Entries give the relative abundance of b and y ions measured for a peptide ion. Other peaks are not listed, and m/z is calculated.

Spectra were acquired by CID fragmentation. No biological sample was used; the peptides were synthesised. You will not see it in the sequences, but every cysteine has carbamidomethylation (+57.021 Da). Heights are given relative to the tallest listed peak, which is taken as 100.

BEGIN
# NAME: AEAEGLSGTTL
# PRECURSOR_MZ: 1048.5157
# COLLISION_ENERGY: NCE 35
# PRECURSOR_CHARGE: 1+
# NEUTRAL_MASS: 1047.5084
m/z (Th);Abund;Annotation
334.1973;0.20;y3
401.1667;1.60;b4
458.1881;4.16;b5
478.2508;20.53;y5
571.2722;42.72;b6
591.3348;9.90;y6
648.3563;39.23;y7
658.3043;42.87;b7
715.3257;23.34;b8
777.3989;23.52;y8
816.3734;100.00;b9
848.4360;54.05;y9
917.4211;79.64;b10
END

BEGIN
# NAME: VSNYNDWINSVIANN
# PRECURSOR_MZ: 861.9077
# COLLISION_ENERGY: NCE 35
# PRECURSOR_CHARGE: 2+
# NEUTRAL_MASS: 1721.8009
m/z (Th);Abund;Annotation
247.1037;1.28;y2
301.1506;4.17;b3
318.1408;11.63;y3
431.2249;17.18;y4
464.2140;2.93;b4
530.2933;4.37;y5
578.2569;3.67;b5
617.3253;8.03;y6
693.2839;12.30;b6
731.3682;44.65;y7
844.4523;100.00;y8
879.3632;12.35;b7
992.4472;28.76;b8
1030.5316;13.73;y9
1106.4901;11.77;b9
1145.5586;4.53;y10
1193.5222;4.16;b10
1259.6014;4.79;y11
1292.5906;26.98;b11
1405.6747;25.29;b12
1422.6648;1.69;y12
1476.7118;9.58;b13
1536.7078;0.11;y13
1590.7546;0.79;b14
END

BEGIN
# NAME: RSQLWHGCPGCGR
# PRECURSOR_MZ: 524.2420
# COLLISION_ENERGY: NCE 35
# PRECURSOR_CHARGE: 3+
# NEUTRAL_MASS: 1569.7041
m/z (Th);Abund;Annotation
175.1190;2.72;y1
225.0999;0.26;y4²⁺
232.1404;0.70;y2
243.1452;1.47;b4²⁺
244.1404;4.11;b2
273.6263;8.56;y5²⁺
336.1848;5.62;b5²⁺
353.6416;4.86;y6²⁺
372.1990;6.87;b3
382.1523;13.65;y7²⁺
392.1711;3.81;y3
404.7143;51.07;b6²⁺
433.2250;39.50;b7²⁺
449.1925;8.53;y4
450.6818;39.84;y8²⁺
485.2831;20.34;b4
513.2404;100.00;b8²⁺
543.7214;4.32;y9²⁺
546.2453;99.61;y5
600.2635;2.27;y10²⁺
664.2928;4.58;y11²⁺
670.2928;4.58;b11²⁺
671.3624;54.20;b5
698.8035;4.50;b12²⁺
706.2759;27.86;y6
707.8088;6.58;y12²⁺
763.2974;82.96;y7
808.4213;8.69;b6
865.4427;2.49;b7
900.3563;7.62;y8
1025.4734;1.59;b8
1199.5197;0.30;y10
END

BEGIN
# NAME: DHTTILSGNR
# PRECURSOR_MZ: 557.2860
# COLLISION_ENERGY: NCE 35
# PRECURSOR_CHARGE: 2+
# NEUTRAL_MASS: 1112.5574
m/z (Th);Abund;Annotation
175.1190;4.84;y1
253.0931;48.39;b2
289.1619;1.50;y2
330.1954;0.66;y6²⁺
341.1819;1.20;b6²⁺
346.1833;16.99;y3
354.1408;21.03;b3
433.2154;47.00;y4
455.1885;11.57;b4
470.2302;0.71;b9²⁺
499.7725;52.88;y9²⁺
546.2994;64.31;y5
568.2725;17.81;b5
659.3835;42.85;y6
681.3566;32.35;b6
760.4312;76.81;y7
768.3887;15.47;b7
825.4101;4.61;b8
861.4789;100.00;y8
939.4531;2.63;b9
END

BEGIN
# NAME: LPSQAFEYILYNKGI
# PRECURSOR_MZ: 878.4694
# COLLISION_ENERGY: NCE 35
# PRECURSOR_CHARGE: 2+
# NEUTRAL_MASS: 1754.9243
m/z (Th);Abund;Annotation
298.1761;1.93;b3
317.2183;13.40;y3
410.7500;0.13;y7²⁺
426.2347;5.44;b4
431.2613;25.61;y4
492.2816;0.48;y8²⁺
497.2718;9.19;b5
594.3246;49.17;y5
630.3372;0.70;y10²⁺
644.3402;9.83;b6
707.4086;75.98;y6
729.8850;4.20;y12²⁺
773.3828;23.83;b7
773.4010;23.83;y13²⁺
784.4114;3.66;b13²⁺
812.9221;42.36;b14²⁺
820.4927;26.22;y7
821.9274;72.12;y14²⁺
936.4462;48.12;b8
983.5560;33.69;y8
1049.5303;100.00;b9
1112.5986;32.93;y9
1162.6143;71.63;b10
1259.6670;46.97;y10
1325.6776;38.31;b11
1330.7042;30.40;y11
1439.7206;20.09;b12
1458.7627;6.34;y12
1545.7948;17.16;y13
1567.8156;0.71;b13
1624.8369;0.16;b14
1642.8475;0.96;y14
END

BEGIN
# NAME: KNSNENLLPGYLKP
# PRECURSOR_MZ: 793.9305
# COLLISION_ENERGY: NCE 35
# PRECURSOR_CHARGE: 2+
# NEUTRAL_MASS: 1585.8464
m/z (Th);Abund;Annotation
243.1452;1.10;b2
244.1656;2.51;y2
330.1772;0.18;b3
357.2496;1.12;y3
394.2393;0.19;y7²⁺
444.2201;0.58;b4
457.2405;0.50;b8²⁺
507.8028;0.32;y9²⁺
520.3130;0.80;y4
534.2776;0.71;b10²⁺
573.2627;3.38;b5
577.3344;3.56;y5
615.8093;8.69;b11²⁺
629.3455;0.65;y11²⁺
672.3513;18.43;b12²⁺
674.3872;51.27;y6
687.3057;3.48;b6
729.8830;2.39;y13²⁺
736.3988;18.46;b13²⁺
787.4713;2.39;y7
800.3897;3.54;b7
900.5553;1.39;y8
913.4738;100.00;b8
1010.5266;2.00;b9
1014.5983;5.07;y9
1067.5480;5.58;b10
1143.6409;1.51;y10
1230.6113;17.50;b11
1257.6837;1.77;y11
1343.6954;55.91;b12
1344.7158;30.66;y12
1458.7587;5.94;y13
1471.7904;5.28;b13
END

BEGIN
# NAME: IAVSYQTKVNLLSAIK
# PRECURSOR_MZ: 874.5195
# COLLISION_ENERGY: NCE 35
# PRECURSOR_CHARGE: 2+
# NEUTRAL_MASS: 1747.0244
m/z (Th);Abund;Annotation
260.1969;4.59;y2
284.1969;2.84;b3
331.2340;6.95;y3
371.2289;4.18;b4
418.2660;28.96;y4
429.2764;1.31;y8²⁺
446.2504;0.73;b8²⁺
493.3239;0.92;y9²⁺
495.7846;0.43;b9²⁺
531.3501;17.66;y5
534.2922;7.43;b5
543.8477;3.51;y10²⁺
552.8060;5.77;b10²⁺
607.8770;10.64;y11²⁺
609.3481;15.30;b11²⁺
644.4341;24.51;y6
662.3508;12.41;b6
665.8901;6.26;b12²⁺
689.4086;33.91;y12²⁺
709.4061;5.71;b13²⁺
732.9247;94.58;y13²⁺
744.9247;16.80;b14²⁺
758.4771;50.73;y7
763.3985;8.90;b7
782.4589;100.00;y14²⁺
801.4667;6.19;b15²⁺
817.9774;29.74;y15²⁺
857.5455;85.89;y8
891.4935;7.81;b8
985.6404;35.84;y9
990.5618;31.20;b9
1086.6881;76.12;y10
1104.6047;13.61;b10
1214.7467;49.54;y11
1217.6888;15.81;b11
1330.7729;20.14;b12
1377.8101;17.69;y12
1417.8049;8.91;b13
1464.8420;23.49;y13
1488.8420;13.64;b14
1563.9105;3.77;y14
1601.9261;9.80;b15
1634.9476;0.27;y15
END

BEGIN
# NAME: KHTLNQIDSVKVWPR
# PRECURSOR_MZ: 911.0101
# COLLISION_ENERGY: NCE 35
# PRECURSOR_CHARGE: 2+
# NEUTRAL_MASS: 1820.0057
m/z (Th);Abund;Annotation
266.1612;1.59;b2
272.1717;3.48;y2
367.2088;0.97;b3
418.2429;1.05;b7²⁺
436.2610;0.28;y7²⁺
458.2510;17.43;y3
475.7563;0.15;b8²⁺
480.2929;1.83;b4
519.2723;0.52;b9²⁺
550.3166;0.21;y9²⁺
557.3195;9.05;y4
594.3358;3.19;b5
614.3458;0.57;y10²⁺
671.3673;2.47;y11²⁺
682.3882;0.46;b12²⁺
685.4144;12.74;y5
722.3944;2.48;b6
727.9094;3.28;y12²⁺
775.4279;1.86;b13²⁺
778.4332;24.15;y13²⁺
784.4828;3.80;y6
835.4785;7.01;b7
846.9626;100.00;y14²⁺
871.5148;53.17;y7
950.5054;24.73;b8
986.5418;20.25;y8
1037.5375;1.03;b9
1099.6259;14.79;y9
1136.6058;10.57;b10
1227.6844;11.08;y10
1264.7008;4.88;b11
1341.7274;16.69;y11
1363.7692;11.17;b12
1454.8114;13.33;y12
1549.8485;8.26;b13
1555.8591;15.89;y13
1646.9012;1.58;b14
1692.9180;0.38;y14
END